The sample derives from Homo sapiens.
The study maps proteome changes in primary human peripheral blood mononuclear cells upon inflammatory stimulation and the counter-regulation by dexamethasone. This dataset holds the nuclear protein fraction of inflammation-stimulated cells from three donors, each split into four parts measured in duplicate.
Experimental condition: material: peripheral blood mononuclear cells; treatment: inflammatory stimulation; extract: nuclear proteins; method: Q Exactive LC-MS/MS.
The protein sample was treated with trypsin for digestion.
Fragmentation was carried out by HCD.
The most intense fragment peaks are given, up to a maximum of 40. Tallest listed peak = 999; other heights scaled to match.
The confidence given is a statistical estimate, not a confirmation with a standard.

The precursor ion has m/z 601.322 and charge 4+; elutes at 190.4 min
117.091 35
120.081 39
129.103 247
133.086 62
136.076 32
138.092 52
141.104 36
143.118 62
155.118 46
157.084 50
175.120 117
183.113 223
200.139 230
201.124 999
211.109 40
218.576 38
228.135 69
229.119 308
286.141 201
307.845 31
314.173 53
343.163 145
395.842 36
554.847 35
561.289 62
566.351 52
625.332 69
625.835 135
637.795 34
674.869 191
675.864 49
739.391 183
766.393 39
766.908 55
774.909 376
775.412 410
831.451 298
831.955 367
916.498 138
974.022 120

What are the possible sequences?
DLNLDGIIAEVKAQYEEVARR
How sure: almost certain
Runners-up: none close

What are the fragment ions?
136.076: imm. Y
175.120: y1
200.139: int(KA)
201.124: a2
211.109: b2-H2O
228.135: int(LN)
229.119: b2
286.141: int(LDG)
314.173: int(IAE)
343.163: b3
561.289: y9++
625.332: y10++
674.869: y11++
739.391: y12++
766.393: y13-NH3++
774.909: y13++
775.412: y13++ 13C
831.451: y14++
831.955: y14++ 13C
916.498: y16++
974.022: y17++

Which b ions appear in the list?
b2 and b3.

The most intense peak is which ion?
Peak at m/z 201.124, assigned a2: the first 2 residues (DL), charge 1+, minus CO.